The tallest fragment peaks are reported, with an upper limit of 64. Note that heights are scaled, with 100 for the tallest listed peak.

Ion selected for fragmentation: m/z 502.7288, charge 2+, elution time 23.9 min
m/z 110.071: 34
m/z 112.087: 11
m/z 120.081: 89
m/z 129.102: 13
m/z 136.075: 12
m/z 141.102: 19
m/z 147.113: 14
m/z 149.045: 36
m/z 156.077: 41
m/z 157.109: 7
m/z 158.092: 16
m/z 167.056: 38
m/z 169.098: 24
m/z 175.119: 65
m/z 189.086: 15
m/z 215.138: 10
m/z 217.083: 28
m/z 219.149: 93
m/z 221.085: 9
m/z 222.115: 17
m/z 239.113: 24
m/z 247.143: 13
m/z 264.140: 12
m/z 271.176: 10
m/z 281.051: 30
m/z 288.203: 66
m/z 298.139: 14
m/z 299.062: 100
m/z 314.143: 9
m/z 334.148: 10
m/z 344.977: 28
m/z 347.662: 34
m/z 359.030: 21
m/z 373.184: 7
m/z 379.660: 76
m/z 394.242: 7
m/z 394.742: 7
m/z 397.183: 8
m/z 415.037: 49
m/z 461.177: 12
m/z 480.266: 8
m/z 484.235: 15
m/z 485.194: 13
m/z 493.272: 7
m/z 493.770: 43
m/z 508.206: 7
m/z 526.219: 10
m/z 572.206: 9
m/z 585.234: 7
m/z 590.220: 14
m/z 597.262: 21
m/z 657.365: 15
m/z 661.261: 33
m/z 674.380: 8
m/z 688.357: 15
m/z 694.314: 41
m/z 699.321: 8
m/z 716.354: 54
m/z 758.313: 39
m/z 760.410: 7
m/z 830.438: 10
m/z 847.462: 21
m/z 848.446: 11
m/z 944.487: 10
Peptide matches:
1. FVPAEM(ox)GTH, probability 0.99
PTMs: oxidation on M6 | Formula: C44H65N11O14S | Share of listed intensity explained: 39% | Bond coverage: 6 of 8 | Protein: Filamin-A (FLNA, P21333) | Location: 2202-2210 | Organism: Homo sapiens | Precursor neutral mass: 1003.443 Da | Residues whose order the peaks leave open: F1-V2, G7-T8
What each peak is:
m/z 110.071: 34 "imm. H"
m/z 112.087: 11 "unknown"
m/z 120.081: 89 "imm. F"
m/z 129.102: 13 "unknown"
m/z 136.075: 12 "unknown"
m/z 141.102: 19 "unknown"
m/z 147.113: 14 "unknown"
m/z 149.045: 36 "unknown"
m/z 156.077: 41 "y_1"
m/z 157.109: 7 "unknown"
m/z 158.092: 16 "unknown"
m/z 167.056: 38 "unknown"
m/z 169.098: 24 "unknown"
m/z 175.119: 65 "unknown"
m/z 189.086: 15 "unknown"
m/z 215.138: 10 "unknown"
m/z 217.083: 28 "unknown"
m/z 219.149: 93 "a_2"
m/z 221.085: 9 "unknown"
m/z 222.115: 17 "unknown"
m/z 239.113: 24 "y_2-H2O"
m/z 247.143: 13 "b_2"
m/z 264.140: 12 "unknown"
m/z 271.176: 10 "unknown"
m/z 281.051: 30 "unknown"
m/z 288.203: 66 "unknown"
m/z 298.139: 14 "int. PAE"
m/z 299.062: 100 "unknown"
m/z 314.143: 9 "y_3"
m/z 334.148: 10 "unknown"
m/z 344.977: 28 "unknown"
m/z 347.662: 34 "y_7-CH4SO 2+"
m/z 359.030: 21 "unknown"
m/z 373.184: 7 "unknown"
m/z 379.660: 76 "y_7 2+"
m/z 394.242: 7 "unknown"
m/z 394.742: 7 "unknown"
m/z 397.183: 8 "y_4-CH4SO"
m/z 415.037: 49 "unknown"
m/z 461.177: 12 "y_4"
m/z 480.266: 8 "unknown"
m/z 484.235: 15 "unknown"
m/z 485.194: 13 "unknown"
m/z 493.272: 7 "unknown"
m/z 493.770: 43 "unknown"
m/z 508.206: 7 "unknown"
m/z 526.219: 10 "unknown"
m/z 572.206: 9 "y_5-H2O"
m/z 585.234: 7 "unknown"
m/z 590.220: 14 "y_5"
m/z 597.262: 21 "y_6-CH4SO"
m/z 657.365: 15 "unknown"
m/z 661.261: 33 "y_6"
m/z 674.380: 8 "unknown"
m/z 688.357: 15 "unknown"
m/z 694.314: 41 "y_7-CH4SO"
m/z 699.321: 8 "unknown"
m/z 716.354: 54 "unknown"
m/z 758.313: 39 "y_7"
m/z 760.410: 7 "unknown"
m/z 830.438: 10 "unknown"
m/z 847.462: 21 "unknown"
m/z 848.446: 11 "unknown"
m/z 944.487: 10 "unknown"

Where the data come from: Biological source: Homo sapiens. Kidney biopsies from children and adults with idiopathic nephrotic syndrome, classified as minimal change disease or focal segmental glomerulosclerosis across three age groups, were laser-microdissected into glomeruli and tubulointerstitium and analysed by label-free proteomics. The aim was to find proteomic patterns related to histological pattern and age. Conditions of this sample: material: laser-microdissected kidney biopsy tissue (FFPE); clinical group: idiopathic nephrotic syndrome. Proteins were digested with trypsin. Precursors were fragmented using HCD; instrument: Orbitrap Exploris 480.